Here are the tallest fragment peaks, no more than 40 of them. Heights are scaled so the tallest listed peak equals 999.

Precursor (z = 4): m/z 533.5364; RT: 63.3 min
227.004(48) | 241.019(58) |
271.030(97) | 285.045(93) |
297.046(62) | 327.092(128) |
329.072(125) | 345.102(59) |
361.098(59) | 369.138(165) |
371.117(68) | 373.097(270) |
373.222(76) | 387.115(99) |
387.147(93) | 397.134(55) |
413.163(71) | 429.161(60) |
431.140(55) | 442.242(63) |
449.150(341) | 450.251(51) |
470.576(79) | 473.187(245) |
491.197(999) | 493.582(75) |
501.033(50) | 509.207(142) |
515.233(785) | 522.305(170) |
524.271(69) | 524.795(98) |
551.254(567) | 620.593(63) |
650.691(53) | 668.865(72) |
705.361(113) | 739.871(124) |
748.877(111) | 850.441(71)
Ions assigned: 470.576 b14(3+), 522.305 y4, 650.691 b19(3+), 705.361 b14(2+), 739.871 b15-H2O(2+), 748.877 b15(2+)
Sequence: IGGRDTPEGRAAVESLARLY 60%
Precursor neutral mass: 2130.116 Da

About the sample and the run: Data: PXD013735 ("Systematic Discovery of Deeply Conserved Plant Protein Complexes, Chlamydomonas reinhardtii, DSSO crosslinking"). The sample analysed here came from Chlamydomonas reinhardtii. Sample details: run type: fraction series; strain: UTEX 90; material: whole-cell native extract; treatment: DSSO crosslinking (0.5 mM, 1 hour); extract: size exclusion chromatography fraction of native extract; fraction: SEC fraction 16. The sample was digested using chymotrypsin. Instrument and fragmentation method: Orbitrap Fusion Lumos, CID.